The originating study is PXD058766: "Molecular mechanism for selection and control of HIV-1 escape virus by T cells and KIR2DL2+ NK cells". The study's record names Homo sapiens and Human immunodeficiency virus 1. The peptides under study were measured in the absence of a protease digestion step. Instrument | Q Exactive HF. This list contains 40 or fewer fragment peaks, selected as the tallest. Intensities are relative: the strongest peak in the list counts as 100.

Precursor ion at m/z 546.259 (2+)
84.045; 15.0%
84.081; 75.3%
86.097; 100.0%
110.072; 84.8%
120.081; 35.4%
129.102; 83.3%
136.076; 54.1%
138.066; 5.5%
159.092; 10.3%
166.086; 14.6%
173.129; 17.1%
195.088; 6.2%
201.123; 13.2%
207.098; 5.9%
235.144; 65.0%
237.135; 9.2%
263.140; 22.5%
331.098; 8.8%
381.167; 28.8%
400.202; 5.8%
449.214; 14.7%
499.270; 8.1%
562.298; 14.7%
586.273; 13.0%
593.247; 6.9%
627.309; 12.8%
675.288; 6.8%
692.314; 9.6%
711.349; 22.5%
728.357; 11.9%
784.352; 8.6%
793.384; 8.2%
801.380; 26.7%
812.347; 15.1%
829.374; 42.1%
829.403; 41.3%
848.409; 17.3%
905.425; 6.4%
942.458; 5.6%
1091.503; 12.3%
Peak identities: y2 (263.140) | y3 (400.202) | y4 (499.270) | y6 (711.349) | y7 (848.409) | y8 (905.425) | b3 (381.167) | b5 (593.247) | b6 (692.314) | b7 (829.374) | b8 (942.458) | a7 (801.380) | precursor (1091.503) | internal HPDV (449.214) | internal PDVHI (562.298) | imm. L/I (86.097) | imm. H (110.072) | imm. W (159.092)
Sequence: WGHPDVHIM
Certainty: almost certain, 99%
Intensity explained: 45%
Backbone bonds with an ion: 7 of 8
Order not fixed by the main ion series: P4-D5